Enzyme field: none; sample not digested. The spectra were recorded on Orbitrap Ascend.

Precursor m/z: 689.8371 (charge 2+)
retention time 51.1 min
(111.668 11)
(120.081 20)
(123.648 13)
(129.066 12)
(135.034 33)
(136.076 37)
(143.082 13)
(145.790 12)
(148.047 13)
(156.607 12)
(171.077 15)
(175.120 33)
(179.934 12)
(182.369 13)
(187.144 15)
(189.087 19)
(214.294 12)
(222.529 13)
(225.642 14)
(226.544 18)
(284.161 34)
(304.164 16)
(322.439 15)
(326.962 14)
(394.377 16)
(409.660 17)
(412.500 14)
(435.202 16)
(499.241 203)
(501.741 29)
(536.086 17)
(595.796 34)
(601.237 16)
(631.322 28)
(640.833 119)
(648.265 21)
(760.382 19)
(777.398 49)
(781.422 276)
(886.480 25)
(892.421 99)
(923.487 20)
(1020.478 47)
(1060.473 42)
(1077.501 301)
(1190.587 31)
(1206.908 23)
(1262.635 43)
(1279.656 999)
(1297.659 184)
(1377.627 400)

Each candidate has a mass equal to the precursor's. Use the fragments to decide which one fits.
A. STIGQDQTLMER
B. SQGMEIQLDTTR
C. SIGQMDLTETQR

The answer is A. How many b and y ions match? 10 for A, 1 for B and 1 for C.

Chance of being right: 0.99
Ions assigned: b2-H2O 171.08; y1 175.12; b2 189.09; b3-H2O 284.16; y2 304.16; y3 435.20; y8-H2O 2+ 501.74; y10 2+ 595.80; y5-H2O 631.32; y6 777.40; y7 892.42; y8 1020.48; y9-NH3 1060.47; y9 1077.50; y10 1190.59